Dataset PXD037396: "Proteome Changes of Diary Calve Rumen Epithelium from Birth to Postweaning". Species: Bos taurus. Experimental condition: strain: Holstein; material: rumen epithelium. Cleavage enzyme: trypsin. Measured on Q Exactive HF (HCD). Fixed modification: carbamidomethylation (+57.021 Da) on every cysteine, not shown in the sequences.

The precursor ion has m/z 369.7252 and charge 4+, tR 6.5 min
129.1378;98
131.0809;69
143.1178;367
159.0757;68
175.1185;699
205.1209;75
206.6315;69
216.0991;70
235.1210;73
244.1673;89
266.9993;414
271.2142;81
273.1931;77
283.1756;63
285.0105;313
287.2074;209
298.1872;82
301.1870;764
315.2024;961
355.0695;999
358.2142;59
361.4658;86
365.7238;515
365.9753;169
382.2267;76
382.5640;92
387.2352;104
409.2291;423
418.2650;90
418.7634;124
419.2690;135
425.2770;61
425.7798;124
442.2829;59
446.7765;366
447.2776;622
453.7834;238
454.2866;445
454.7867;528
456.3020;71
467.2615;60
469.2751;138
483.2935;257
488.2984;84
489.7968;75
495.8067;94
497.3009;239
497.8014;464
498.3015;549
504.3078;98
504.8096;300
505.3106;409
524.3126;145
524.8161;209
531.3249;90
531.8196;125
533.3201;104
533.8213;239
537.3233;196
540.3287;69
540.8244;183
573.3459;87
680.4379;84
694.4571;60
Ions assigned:
175.1185  y1
205.1209  y3^2+
273.1931  a3
283.1756  b3-H2O
301.1870  b3
409.2291  y3
467.2615  b5-H2O
537.3233  y4
Best hit: KTAPSIGGVKKPHR - 90%
Modifications: none
Mass error: -1.0 ppm
Share of listed intensity explained: 16%
Backbone bonds with an ion: 4 of 13
Source protein: Histone H3 (LOC781224, A0A3Q1MPB8)
Protein positions: 28-41
Measured neutral mass: 1474.872 Da
Order not fixed by the main ion series: K1-A3, P4-K10, P12-H13